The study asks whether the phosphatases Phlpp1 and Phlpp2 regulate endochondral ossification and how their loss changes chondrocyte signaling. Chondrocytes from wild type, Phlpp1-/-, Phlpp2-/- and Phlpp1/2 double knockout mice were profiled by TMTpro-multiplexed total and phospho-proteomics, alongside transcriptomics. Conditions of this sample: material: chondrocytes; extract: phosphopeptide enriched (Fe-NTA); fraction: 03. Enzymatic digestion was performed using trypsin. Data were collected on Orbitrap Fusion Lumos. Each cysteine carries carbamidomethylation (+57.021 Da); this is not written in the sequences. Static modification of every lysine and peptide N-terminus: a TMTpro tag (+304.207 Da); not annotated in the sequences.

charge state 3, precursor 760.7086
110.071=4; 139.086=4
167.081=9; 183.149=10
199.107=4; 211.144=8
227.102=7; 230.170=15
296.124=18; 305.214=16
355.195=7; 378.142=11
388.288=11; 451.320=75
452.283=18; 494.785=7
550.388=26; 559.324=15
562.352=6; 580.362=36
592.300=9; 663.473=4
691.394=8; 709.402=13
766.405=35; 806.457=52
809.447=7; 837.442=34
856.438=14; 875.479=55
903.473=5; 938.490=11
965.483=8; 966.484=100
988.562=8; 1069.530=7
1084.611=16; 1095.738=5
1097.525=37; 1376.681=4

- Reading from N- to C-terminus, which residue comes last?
  Residue: lysine (K).

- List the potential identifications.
  - FQEGAEMPLS(ph)PEEK (99%)

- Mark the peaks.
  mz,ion
966.48,b6
451.32,y1
875.48,y5-H3PO4
806.46,y4
1097.53,b7
580.36,y2
766.41,b4
837.44,b5
452.28,b1
305.21,tag ion
709.40,y3
938.49,a6
378.14,internal PLS(ph)
183.15,internal PL-CO
592.30,y7 2+
988.56,y6-H3PO4
211.14,internal PL
691.39,y3-H2O
227.10,internal PE
494.79,y6-H3PO4 2+
1069.53,a7
809.45,a5
562.35,y2-H2O
1376.68,b10-H3PO4
199.11,internal PE-CO

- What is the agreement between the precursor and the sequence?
  m/z (calc) = 760.7087; error = -0.1 ppm.

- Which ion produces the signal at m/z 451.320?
  The signal at m/z 451.320 is annotated y1: the last residue (K), charge 1+.